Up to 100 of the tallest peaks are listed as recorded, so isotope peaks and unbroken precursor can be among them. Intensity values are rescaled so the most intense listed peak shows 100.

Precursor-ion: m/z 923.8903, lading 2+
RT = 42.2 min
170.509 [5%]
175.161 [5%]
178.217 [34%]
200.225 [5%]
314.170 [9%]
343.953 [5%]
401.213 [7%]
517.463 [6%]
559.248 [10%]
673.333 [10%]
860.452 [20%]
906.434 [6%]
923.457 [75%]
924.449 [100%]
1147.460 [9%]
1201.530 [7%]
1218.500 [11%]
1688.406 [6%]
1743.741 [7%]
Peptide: LEAEGEAMEDAAAPGDDR [60%]
Annotation:
b3	314.17
y5	559.25
y11	1147.46
y12	1218.50

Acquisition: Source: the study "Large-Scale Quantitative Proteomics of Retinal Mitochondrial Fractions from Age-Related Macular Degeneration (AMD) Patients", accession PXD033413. The sample was sourced from Homo sapiens. Sample details: material: retinal pigment epithelium, organelle-enriched fraction; clinical group: no AMD (Minnesota Grading System stage 1). Digestion was done with trypsin. Tandem mass spectra were obtained on Orbitrap Fusion Lumos.